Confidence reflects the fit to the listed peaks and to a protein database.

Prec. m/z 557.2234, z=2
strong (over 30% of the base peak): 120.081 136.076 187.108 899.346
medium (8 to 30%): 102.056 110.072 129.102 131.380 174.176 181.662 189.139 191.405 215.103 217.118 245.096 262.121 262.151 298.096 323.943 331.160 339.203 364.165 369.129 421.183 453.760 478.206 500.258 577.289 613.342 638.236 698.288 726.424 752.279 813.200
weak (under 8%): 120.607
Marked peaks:
187.108	a2
120.081	imm(F)
899.346	y8
638.236	y6
478.206	y5
752.279	y7
215.103	b2
129.102	y1-H2O
421.183	y4
364.165	y3
Candidate peptides: {"DVFNC[Carbamidomethyl]GGC[Carbamidomethyl]GK": "90%"}
Error: -5.1 ppm
Intensity explained: 49%
Cleavages seen: 6 of 9
Source protein: Uncharacterized protein (LOC112293824, A0A2K1J8M8)
Location: 104-113
Residues whose order the peaks leave open: D1-V2, C8-K10

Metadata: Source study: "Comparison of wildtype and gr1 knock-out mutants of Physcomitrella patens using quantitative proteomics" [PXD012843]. This sample is of Physcomitrium patens origin. Digest: trypsin. Instrument: Q Exactive (fragmentation by HCD).